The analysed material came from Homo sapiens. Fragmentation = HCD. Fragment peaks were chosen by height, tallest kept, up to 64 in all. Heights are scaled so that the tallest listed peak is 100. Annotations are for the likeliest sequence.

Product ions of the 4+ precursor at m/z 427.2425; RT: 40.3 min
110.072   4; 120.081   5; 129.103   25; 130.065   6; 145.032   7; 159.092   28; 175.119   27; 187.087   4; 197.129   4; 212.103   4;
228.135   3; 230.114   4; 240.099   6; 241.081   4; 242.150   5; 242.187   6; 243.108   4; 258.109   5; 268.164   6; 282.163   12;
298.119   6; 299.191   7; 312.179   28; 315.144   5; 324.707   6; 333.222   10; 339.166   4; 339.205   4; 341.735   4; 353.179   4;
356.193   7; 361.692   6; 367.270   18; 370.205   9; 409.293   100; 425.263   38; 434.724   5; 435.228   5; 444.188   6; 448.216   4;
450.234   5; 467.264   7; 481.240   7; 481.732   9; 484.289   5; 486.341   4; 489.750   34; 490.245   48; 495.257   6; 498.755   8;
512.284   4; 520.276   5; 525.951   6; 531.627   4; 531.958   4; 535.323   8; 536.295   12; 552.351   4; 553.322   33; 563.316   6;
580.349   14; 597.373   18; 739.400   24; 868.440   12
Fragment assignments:
Imm-H 110.072
Imm-W 159.092
y(1) 175.119
int(LN) 228.135
int(QE-CO) 230.114
int(QE-H2O) 240.099
int(QL) 242.150
b(2) 242.187
int(NQ) 243.108
int(QE) 258.109
b(5)^2 299.191
y(2) 312.179
int(WQ) 315.144
int(LNQ) 356.193
y(5)-NH3^2 361.692
y(5)^2 370.205
y(3) 425.263
y(6)^2 434.724
int(QEW) 444.188
int(KLNQ) 484.289
y(7)-H2O^2 489.750
y(7)-NH3^2 490.245
y(7)^2 498.755
y(12)^3 531.627
y(12)^3 M+1 531.958
y(4)-NH3 536.295
y(4) 553.322
b(5)-NH3 580.349
b(5) 597.373
y(5) 739.400
y(6) 868.440
Call: LKLNQLQEWQLHR
Estimated confidence: very high
Other candidates: none in contention
PTMs: none
Theoretical neutral mass: 1704.9424 Da
Precursor mass error: -0.9 ppm
Order taken from the database: L3-Q5